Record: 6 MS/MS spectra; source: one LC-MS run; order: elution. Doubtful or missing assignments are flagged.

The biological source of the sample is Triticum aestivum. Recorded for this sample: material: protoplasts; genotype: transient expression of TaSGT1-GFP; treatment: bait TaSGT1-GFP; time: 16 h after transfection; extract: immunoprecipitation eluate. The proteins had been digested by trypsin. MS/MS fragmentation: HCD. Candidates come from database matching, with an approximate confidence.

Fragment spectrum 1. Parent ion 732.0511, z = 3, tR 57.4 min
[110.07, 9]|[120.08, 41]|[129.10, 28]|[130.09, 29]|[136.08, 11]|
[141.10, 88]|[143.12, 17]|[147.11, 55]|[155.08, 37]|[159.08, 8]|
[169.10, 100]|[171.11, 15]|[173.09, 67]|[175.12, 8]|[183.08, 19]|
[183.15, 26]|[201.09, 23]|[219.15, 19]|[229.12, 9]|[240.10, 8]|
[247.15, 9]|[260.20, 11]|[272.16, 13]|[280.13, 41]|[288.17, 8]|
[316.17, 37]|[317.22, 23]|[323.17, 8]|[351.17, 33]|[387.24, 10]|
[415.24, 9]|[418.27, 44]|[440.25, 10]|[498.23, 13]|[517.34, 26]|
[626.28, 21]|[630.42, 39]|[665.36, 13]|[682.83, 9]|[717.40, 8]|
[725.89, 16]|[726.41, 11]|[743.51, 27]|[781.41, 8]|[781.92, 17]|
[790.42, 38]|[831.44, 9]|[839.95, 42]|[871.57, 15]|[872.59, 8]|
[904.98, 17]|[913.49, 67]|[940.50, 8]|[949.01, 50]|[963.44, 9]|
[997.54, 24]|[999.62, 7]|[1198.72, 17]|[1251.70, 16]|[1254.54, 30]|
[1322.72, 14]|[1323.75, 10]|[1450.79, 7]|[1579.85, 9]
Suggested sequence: EAPAFVEQATEQQILVTGIK, carrying a sodium ion in place of a proton (+21.982 Da) at an undetermined site 90%
Peak labels:
[110.07, 9] unassigned|[120.08, 41] imm F|[129.10, 28] y1-18|[130.09, 29] y1-17|[136.08, 11] unassigned|
[141.10, 88] internal AP-28|[143.12, 17] internal GI-28|[147.11, 55] y1|[155.08, 37] unassigned|[159.08, 8] internal TG|
[169.10, 100] internal AP|[171.11, 15] internal GI|[173.09, 67] a2|[175.12, 8] unassigned|[183.08, 19] b2-18|
[183.15, 26] unassigned|[201.09, 23] b2|[219.15, 19] internal FV-28|[229.12, 9] internal VE|[240.10, 8] unassigned|
[247.15, 9] internal FV|[260.20, 11] y2|[272.16, 13] internal TGI|[280.13, 41] b3-18|[288.17, 8] unassigned|
[316.17, 37] internal PAF|[317.22, 23] y3|[323.17, 8] unassigned|[351.17, 33] b4-18|[387.24, 10] unassigned|
[415.24, 9] internal PAFV|[418.27, 44] y4|[440.25, 10] unassigned|[498.23, 13] b5-18|[517.34, 26] y5|
[626.28, 21] unassigned|[630.42, 39] y6|[665.36, 13] y18^3|[682.83, 9] unassigned|[717.40, 8] y13-17^2|
[725.89, 16] y13^2|[726.41, 11] unassigned|[743.51, 27] y7|[781.41, 8] y14-18^2|[781.92, 17] y14-17^2|
[790.42, 38] y14^2|[831.44, 9] y15-17^2|[839.95, 42] y15^2|[871.57, 15] y8|[872.59, 8] unassigned|
[904.98, 17] y16-17^2|[913.49, 67] y16^2|[940.50, 8] y17-17^2|[949.01, 50] y17^2|[963.44, 9] unassigned|
[997.54, 24] y18^2|[999.62, 7] y9|[1198.72, 17] unassigned|[1251.70, 16] y11|[1254.54, 30] unassigned|
[1322.72, 14] unassigned|[1323.75, 10] unassigned|[1450.79, 7] y13|[1579.85, 9] y14

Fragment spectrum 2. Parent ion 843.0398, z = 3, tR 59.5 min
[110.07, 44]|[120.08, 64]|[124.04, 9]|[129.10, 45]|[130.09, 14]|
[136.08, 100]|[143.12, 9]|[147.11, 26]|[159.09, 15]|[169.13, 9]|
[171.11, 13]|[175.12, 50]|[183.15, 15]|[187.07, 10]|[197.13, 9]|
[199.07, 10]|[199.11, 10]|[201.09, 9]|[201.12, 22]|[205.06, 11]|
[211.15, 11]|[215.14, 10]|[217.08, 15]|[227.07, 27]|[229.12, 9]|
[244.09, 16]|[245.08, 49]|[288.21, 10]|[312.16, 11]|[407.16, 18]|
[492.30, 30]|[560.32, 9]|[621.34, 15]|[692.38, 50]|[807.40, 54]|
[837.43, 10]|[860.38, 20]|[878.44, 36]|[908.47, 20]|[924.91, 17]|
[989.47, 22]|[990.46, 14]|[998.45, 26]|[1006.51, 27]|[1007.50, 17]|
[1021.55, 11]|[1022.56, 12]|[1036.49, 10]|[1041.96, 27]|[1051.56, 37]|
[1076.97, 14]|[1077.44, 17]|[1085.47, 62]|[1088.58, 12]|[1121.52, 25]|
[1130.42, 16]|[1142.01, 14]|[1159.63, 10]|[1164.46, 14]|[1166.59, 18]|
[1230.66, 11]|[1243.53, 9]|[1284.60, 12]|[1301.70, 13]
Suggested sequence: EDISSFENGEIYDQADAEGFIR and a sodium ion in place of a proton (+21.982 Da), position not fixed by the fragments 90%
Peak labels:
[110.07, 44] unassigned|[120.08, 64] imm F|[124.04, 9] unassigned|[129.10, 45] unassigned|[130.09, 14] unassigned|
[136.08, 100] imm Y|[143.12, 9] unassigned|[147.11, 26] unassigned|[159.09, 15] unassigned|[169.13, 9] unassigned|
[171.11, 13] unassigned|[175.12, 50] y1|[183.15, 15] unassigned|[187.07, 10] internal AD|[197.13, 9] unassigned|
[199.07, 10] unassigned|[199.11, 10] unassigned|[201.09, 9] internal AE|[201.12, 22] internal IS|[205.06, 11] unassigned|
[211.15, 11] unassigned|[215.14, 10] unassigned|[217.08, 15] a2|[227.07, 27] b2-18|[229.12, 9] internal DI|
[244.09, 16] internal EN|[245.08, 49] b2|[288.21, 10] y2|[312.16, 11] unassigned|[407.16, 18] internal YDQ|
[492.30, 30] y4|[560.32, 9] unassigned|[621.34, 15] y5|[692.38, 50] y6|[807.40, 54] y7|
[837.43, 10] unassigned|[860.38, 20] y15^2|[878.44, 36] y8|[908.47, 20] unassigned|[924.91, 17] y16^2|
[989.47, 22] y9-17|[990.46, 14] unassigned|[998.45, 26] y17^2|[1006.51, 27] y9|[1007.50, 17] unassigned|
[1021.55, 11] unassigned|[1022.56, 12] unassigned|[1036.49, 10] unassigned|[1041.96, 27] y18^2|[1051.56, 37] unassigned|
[1076.97, 14] y19-17^2|[1077.44, 17] unassigned|[1085.47, 62] y19^2|[1088.58, 12] unassigned|[1121.52, 25] y10|
[1130.42, 16] b10|[1142.01, 14] y20^2|[1159.63, 10] unassigned|[1164.46, 14] unassigned|[1166.59, 18] unassigned|
[1230.66, 11] unassigned|[1243.53, 9] b11|[1284.60, 12] y11|[1301.70, 13] unassigned

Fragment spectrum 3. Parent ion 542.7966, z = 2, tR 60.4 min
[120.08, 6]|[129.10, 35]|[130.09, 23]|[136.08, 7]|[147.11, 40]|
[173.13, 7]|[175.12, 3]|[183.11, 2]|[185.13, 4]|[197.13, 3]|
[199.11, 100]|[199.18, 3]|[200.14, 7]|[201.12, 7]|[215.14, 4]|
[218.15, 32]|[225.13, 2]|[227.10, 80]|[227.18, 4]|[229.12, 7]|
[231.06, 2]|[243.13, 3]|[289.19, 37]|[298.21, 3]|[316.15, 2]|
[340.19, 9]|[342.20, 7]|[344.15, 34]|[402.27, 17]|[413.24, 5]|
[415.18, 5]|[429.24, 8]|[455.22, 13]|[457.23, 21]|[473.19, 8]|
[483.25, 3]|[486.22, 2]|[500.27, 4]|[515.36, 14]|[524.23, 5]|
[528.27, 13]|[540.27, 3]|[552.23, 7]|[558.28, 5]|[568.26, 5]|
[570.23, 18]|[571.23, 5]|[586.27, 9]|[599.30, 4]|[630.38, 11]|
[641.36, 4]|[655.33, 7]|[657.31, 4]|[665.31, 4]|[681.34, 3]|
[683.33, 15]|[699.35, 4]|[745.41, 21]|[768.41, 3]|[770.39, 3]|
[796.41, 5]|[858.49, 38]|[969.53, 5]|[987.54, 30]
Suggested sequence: PELDDLLAAK 99%
Matched intensity: 81% | Source protein: peptidylprolyl isomerase (LOC123150488, A0A3B6RH17) | Taxon: Triticum aestivum | Order taken from the database: none
Peak labels:
[120.08, 6] unassigned|[129.10, 35] y1-18|[130.09, 23] y1-17|[136.08, 7] unassigned|[147.11, 40] y1|
[173.13, 7] unassigned|[175.12, 3] unassigned|[183.11, 2] unassigned|[185.13, 4] internal LA|[197.13, 3] unassigned|
[199.11, 100] a2|[199.18, 3] internal LL-28|[200.14, 7] y2-18|[201.12, 7] y2-17|[215.14, 4] internal EL-28|
[218.15, 32] y2|[225.13, 2] internal EL-18|[227.10, 80] b2|[227.18, 4] internal LL|[229.12, 7] internal LD|
[231.06, 2] internal DD|[243.13, 3] internal EL|[289.19, 37] y3|[298.21, 3] internal LLA|[316.15, 2] unassigned|
[340.19, 9] b3|[342.20, 7] internal DLL|[344.15, 34] internal LDD|[402.27, 17] y4|[413.24, 5] internal DLLA|
[415.18, 5] unassigned|[429.24, 8] unassigned|[455.22, 13] unassigned|[457.23, 21] internal LDDL|[473.19, 8] internal ELDD|
[483.25, 3] unassigned|[486.22, 2] unassigned|[500.27, 4] unassigned|[515.36, 14] y5|[524.23, 5] unassigned|
[528.27, 13] unassigned|[540.27, 3] unassigned|[552.23, 7] b5-18|[558.28, 5] unassigned|[568.26, 5] unassigned|
[570.23, 18] unassigned|[571.23, 5] unassigned|[586.27, 9] unassigned|[599.30, 4] unassigned|[630.38, 11] y6|
[641.36, 4] unassigned|[655.33, 7] a6|[657.31, 4] unassigned|[665.31, 4] b6-18|[681.34, 3] unassigned|
[683.33, 15] b6|[699.35, 4] unassigned|[745.41, 21] y7|[768.41, 3] a7|[770.39, 3] unassigned|
[796.41, 5] b7|[858.49, 38] y8|[969.53, 5] y9-18|[987.54, 30] y9

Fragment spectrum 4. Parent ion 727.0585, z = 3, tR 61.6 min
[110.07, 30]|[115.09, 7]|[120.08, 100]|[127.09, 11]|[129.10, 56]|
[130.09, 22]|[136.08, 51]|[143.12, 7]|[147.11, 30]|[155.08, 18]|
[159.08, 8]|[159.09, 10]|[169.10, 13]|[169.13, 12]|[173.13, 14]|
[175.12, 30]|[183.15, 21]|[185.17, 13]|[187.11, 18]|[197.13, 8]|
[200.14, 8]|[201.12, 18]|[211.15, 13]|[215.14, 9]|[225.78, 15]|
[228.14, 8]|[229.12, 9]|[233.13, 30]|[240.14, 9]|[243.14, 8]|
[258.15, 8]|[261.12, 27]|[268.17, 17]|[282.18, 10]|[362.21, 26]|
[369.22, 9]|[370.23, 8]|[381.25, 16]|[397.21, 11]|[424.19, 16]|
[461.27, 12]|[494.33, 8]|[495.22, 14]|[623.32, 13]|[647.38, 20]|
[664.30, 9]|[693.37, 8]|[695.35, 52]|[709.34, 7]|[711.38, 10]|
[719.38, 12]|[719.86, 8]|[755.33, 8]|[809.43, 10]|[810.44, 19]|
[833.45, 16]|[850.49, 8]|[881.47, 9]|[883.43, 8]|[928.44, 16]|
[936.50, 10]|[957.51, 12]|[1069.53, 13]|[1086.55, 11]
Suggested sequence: EKDGLPALGPLEFYSVVSQK selected as M+2 99%
Matched intensity: 46% | Order taken from the database: E1-K2, D3-A7, L8-G9, P10-L11, S18-Q19
Peak labels:
[110.07, 30] unassigned|[115.09, 7] unassigned|[120.08, 100] imm F|[127.09, 11] unassigned|[129.10, 56] y1-18|
[130.09, 22] y1-17|[136.08, 51] imm Y|[143.12, 7] unassigned|[147.11, 30] y1|[155.08, 18] unassigned|
[159.08, 8] unassigned|[159.09, 10] unassigned|[169.10, 13] unassigned|[169.13, 12] unassigned|[173.13, 14] unassigned|
[175.12, 30] unassigned|[183.15, 21] unassigned|[185.17, 13] unassigned|[187.11, 18] unassigned|[197.13, 8] unassigned|
[200.14, 8] unassigned|[201.12, 18] unassigned|[211.15, 13] unassigned|[215.14, 9] unassigned|[225.78, 15] unassigned|
[228.14, 8] unassigned|[229.12, 9] unassigned|[233.13, 30] unassigned|[240.14, 9] b2-18|[243.14, 8] unassigned|
[258.15, 8] b2|[261.12, 27] unassigned|[268.17, 17] internal GLP|[282.18, 10] internal LPA|[362.21, 26] y3|
[369.22, 9] unassigned|[370.23, 8] unassigned|[381.25, 16] internal LGPL|[397.21, 11] y7-17^2|[424.19, 16] unassigned|
[461.27, 12] y4|[494.33, 8] unassigned|[495.22, 14] unassigned|[623.32, 13] b6-17|[647.38, 20] y6|
[664.30, 9] unassigned|[693.37, 8] b7-18|[695.35, 52] unassigned|[709.34, 7] unassigned|[711.38, 10] b7|
[719.38, 12] unassigned|[719.86, 8] unassigned|[755.33, 8] unassigned|[809.43, 10] b15^2|[810.44, 19] y7|
[833.45, 16] unassigned|[850.49, 8] unassigned|[881.47, 9] b9|[883.43, 8] unassigned|[928.44, 16] unassigned|
[936.50, 10] unassigned|[957.51, 12] y8|[1069.53, 13] y9-17|[1086.55, 11] y9

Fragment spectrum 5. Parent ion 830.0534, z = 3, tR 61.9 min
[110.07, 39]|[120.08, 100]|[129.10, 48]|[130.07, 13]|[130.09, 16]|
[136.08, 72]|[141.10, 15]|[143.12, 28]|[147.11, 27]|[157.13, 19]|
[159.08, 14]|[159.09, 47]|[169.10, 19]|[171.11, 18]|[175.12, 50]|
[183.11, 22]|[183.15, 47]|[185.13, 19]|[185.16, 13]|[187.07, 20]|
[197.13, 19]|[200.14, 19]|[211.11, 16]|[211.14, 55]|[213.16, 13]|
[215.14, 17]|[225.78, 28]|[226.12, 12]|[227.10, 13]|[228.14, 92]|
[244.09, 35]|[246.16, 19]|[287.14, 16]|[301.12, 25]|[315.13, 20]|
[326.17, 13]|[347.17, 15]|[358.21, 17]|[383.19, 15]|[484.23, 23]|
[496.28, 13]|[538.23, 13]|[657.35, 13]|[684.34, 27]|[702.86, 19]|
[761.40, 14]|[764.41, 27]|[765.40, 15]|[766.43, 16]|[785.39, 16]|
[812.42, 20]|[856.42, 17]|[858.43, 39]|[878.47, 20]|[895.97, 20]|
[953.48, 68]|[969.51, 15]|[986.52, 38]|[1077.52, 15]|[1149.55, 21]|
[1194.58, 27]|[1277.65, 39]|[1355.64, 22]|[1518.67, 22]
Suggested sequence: GADALENWLYTN[Ammonia-loss]GFPATSIHGDR 65%; GADALEN[Ammonia-loss]WLYTNGFPATSIHGDR 5%
Localization is not certain.
Peak labels (best match):
[110.07, 39] imm H|[120.08, 100] imm F|[129.10, 48] unassigned|[130.07, 13] unassigned|[130.09, 16] unassigned|
[136.08, 72] imm Y|[141.10, 15] unassigned|[143.12, 28] unassigned|[147.11, 27] unassigned|[157.13, 19] unassigned|
[159.08, 14] unassigned|[159.09, 47] imm W|[169.10, 19] unassigned|[171.11, 18] unassigned|[175.12, 50] y1|
[183.11, 22] unassigned|[183.15, 47] unassigned|[185.13, 19] unassigned|[185.16, 13] unassigned|[187.07, 20] unassigned|
[197.13, 19] unassigned|[200.14, 19] unassigned|[211.11, 16] unassigned|[211.14, 55] unassigned|[213.16, 13] unassigned|
[215.14, 17] unassigned|[225.78, 28] unassigned|[226.12, 12] unassigned|[227.10, 13] unassigned|[228.14, 92] unassigned|
[244.09, 35] b3|[246.16, 19] unassigned|[287.14, 16] a4|[301.12, 25] unassigned|[315.13, 20] b4|
[326.17, 13] unassigned|[347.17, 15] y3|[358.21, 17] unassigned|[383.19, 15] unassigned|[484.23, 23] y4|
[496.28, 13] unassigned|[538.23, 13] unassigned|[657.35, 13] unassigned|[684.34, 27] y6|[702.86, 19] unassigned|
[761.40, 14] unassigned|[764.41, 27] unassigned|[765.40, 15] unassigned|[766.43, 16] unassigned|[785.39, 16] y7|
[812.42, 20] unassigned|[856.42, 17] y8|[858.43, 39] unassigned|[878.47, 20] unassigned|[895.97, 20] unassigned|
[953.48, 68] y9|[969.51, 15] unassigned|[986.52, 38] unassigned|[1077.52, 15] unassigned|[1149.55, 21] unassigned|
[1194.58, 27] unassigned|[1277.65, 39] unassigned|[1355.64, 22] y13|[1518.67, 22] unassigned

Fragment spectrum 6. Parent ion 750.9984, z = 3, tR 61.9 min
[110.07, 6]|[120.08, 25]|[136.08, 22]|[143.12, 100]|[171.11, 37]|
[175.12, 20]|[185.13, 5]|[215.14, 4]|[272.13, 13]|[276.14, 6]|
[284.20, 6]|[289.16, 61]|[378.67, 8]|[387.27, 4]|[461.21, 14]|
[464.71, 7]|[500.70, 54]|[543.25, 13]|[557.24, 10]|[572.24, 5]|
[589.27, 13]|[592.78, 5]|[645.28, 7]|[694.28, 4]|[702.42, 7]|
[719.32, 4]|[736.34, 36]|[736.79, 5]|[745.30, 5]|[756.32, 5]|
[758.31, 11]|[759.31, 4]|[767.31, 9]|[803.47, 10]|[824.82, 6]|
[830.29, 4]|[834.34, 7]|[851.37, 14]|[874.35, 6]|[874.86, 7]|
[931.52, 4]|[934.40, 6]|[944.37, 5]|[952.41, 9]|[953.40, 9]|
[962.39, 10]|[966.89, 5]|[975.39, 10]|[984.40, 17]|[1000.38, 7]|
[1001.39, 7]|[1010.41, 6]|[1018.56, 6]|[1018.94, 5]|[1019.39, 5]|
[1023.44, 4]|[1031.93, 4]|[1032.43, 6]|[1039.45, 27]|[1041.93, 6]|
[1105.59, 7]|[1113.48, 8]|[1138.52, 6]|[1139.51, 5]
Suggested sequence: GILGYVDEDLVSTDFQGDNR with a calcium ion in place of two protons (+37.947 Da) (unlocalised) 90%
Peak labels:
[110.07, 6] unassigned|[120.08, 25] imm F|[136.08, 22] imm Y|[143.12, 100] a2|[171.11, 37] b2|
[175.12, 20] y1|[185.13, 5] unassigned|[215.14, 4] unassigned|[272.13, 13] y2-17|[276.14, 6] internal FQ|
[284.20, 6] b3|[289.16, 61] y2|[378.67, 8] unassigned|[387.27, 4] unassigned|[461.21, 14] y4|
[464.71, 7] unassigned|[500.70, 54] unassigned|[543.25, 13] unassigned|[557.24, 10] unassigned|[572.24, 5] y5-17|
[589.27, 13] y5|[592.78, 5] unassigned|[645.28, 7] unassigned|[694.28, 4] unassigned|[702.42, 7] unassigned|
[719.32, 4] y6-17|[736.34, 36] y6|[736.79, 5] unassigned|[745.30, 5] unassigned|[756.32, 5] b7|
[758.31, 11] unassigned|[759.31, 4] unassigned|[767.31, 9] unassigned|[803.47, 10] unassigned|[824.82, 6] y14^2|
[830.29, 4] unassigned|[834.34, 7] y7-17|[851.37, 14] y7|[874.35, 6] y15^2|[874.86, 7] y15^2 iso1|
[931.52, 4] unassigned|[934.40, 6] y8-18|[944.37, 5] unassigned|[952.41, 9] y8|[953.40, 9] unassigned|
[962.39, 10] unassigned|[966.89, 5] unassigned|[975.39, 10] y17-18^2|[984.40, 17] y17^2|[1000.38, 7] unassigned|
[1001.39, 7] unassigned|[1010.41, 6] unassigned|[1018.56, 6] unassigned|[1018.94, 5] unassigned|[1019.39, 5] unassigned|
[1023.44, 4] unassigned|[1031.93, 4] y18-18^2|[1032.43, 6] y18-17^2|[1039.45, 27] y9|[1041.93, 6] unassigned|
[1105.59, 7] unassigned|[1113.48, 8] b10|[1138.52, 6] y10|[1139.51, 5] unassigned